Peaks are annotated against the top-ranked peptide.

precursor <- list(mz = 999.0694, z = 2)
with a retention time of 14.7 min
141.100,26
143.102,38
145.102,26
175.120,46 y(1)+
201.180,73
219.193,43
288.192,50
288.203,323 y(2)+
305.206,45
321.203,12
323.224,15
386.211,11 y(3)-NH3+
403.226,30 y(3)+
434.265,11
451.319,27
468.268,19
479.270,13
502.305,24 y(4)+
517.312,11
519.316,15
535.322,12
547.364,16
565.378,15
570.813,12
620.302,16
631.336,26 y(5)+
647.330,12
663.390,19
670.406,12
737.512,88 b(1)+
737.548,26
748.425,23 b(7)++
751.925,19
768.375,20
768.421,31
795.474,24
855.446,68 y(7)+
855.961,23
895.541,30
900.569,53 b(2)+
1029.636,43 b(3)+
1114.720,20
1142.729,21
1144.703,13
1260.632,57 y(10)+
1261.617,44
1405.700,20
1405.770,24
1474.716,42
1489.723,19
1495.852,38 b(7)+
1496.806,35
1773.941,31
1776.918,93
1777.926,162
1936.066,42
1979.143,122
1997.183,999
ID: [iTRAQ8plex]-K[iTRAQ8plex]YELSHEVDLR
ID confidence: confident, 99%
Modified residues: an iTRAQ 8-plex tag on the N-terminus and an iTRAQ 8-plex tag on K1 | Calculated mass: 1996.1203 Da | Backbone bonds with an ion: 9 of 10 | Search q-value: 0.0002 | From protein: Lectin (Ahy_B09g098987, A0A444XSL0) | Taxon: Arachis hypogaea | Order not fixed by the main ion series: S5-H6

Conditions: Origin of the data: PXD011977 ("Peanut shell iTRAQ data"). Sample from Arachis hypogaea. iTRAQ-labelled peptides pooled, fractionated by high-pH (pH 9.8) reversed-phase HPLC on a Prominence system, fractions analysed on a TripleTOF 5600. Recorded for this sample: run type: fraction series; material: shell; extract: high-pH reversed-phase peptide fraction; itraq channels: mixed treatment conditions. Digestion enzyme: trypsin. These spectra were measured on TripleTOF 5600.